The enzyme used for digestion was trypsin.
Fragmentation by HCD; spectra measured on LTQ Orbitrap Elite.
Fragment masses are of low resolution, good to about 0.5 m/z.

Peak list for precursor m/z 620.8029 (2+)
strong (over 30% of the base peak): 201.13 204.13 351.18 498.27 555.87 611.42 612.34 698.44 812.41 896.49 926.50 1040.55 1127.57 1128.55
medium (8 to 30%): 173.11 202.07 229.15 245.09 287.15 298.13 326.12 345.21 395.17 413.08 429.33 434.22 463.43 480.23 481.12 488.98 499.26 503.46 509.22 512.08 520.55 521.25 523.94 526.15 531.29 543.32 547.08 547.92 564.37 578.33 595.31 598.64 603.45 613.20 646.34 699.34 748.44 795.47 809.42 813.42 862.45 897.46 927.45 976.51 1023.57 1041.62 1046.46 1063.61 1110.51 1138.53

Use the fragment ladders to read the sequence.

The precursor ion at m/z 620.8029 carries charge 2+, so its neutral mass is 1239.591 Da.

y series (read from the C-terminus; start 19.018, water plus a proton):
y2 204.13: +185.11 = a gap consistent with A + N, or G + K/Q
y3 351.18: +147.05 = maybe F, or M(+15.99)
y4 498.27: +147.09 = F
y5 611.42: +113.15 = L/I
y6 698.44: +87.02 = S
y7 812.41: +113.97 = N
y8 926.50: +114.09 = N
y9 1040.55: +114.05 = N
y10 1127.57: +87.02 = S
Delta (MH+ - last y): 113.03 = L/I

The b-ion series, read from the N-terminus, with a start of 1.007 (one proton):
b2 201.13: +200.12 = a gap consistent with A + E, or C + P, or L/I + S, or T + V
b4 429.33: +228.20 = a gap consistent with D + L/I, or E + V, or M + P, or N + N
b5 543.32: +113.99 = N

Reading, N- to C-terminus: LSNNNSLF<147.05><185.11> (unresolved stretches are given as masses). Mass does not tell L from I, so L stands for either.

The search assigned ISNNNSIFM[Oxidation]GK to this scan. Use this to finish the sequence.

147.05: M[Oxidation], 147.035 by calculation
185.11: GK, 185.116 by calculation
The whole peptide comes to 1239.592 Da, against 1239.591 measured.

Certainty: near certain, 99%
Peak labels: 173.11 a(2) | 201.13 b(2) | 204.13 y(2) | 287.15 a(3) | 298.13 b(3)-NH3 | 351.18 y(3) | 429.33 b(4) | 480.23 y(4)-H2O | 498.27 y(4) | 499.26 y(4) isotope | 543.32 b(5) | 564.37 y(10)++ | 611.42 y(5) | 698.44 y(6) | 699.34 y(6) isotope | 812.41 y(7) | 813.42 y(7) isotope | 862.45 a(8) | 926.50 y(8) | 927.45 y(8) isotope | 1040.55 y(9) | 1041.62 y(9) isotope | 1110.51 y(10)-NH3 | 1127.57 y(10) | 1128.55 y(10) isotope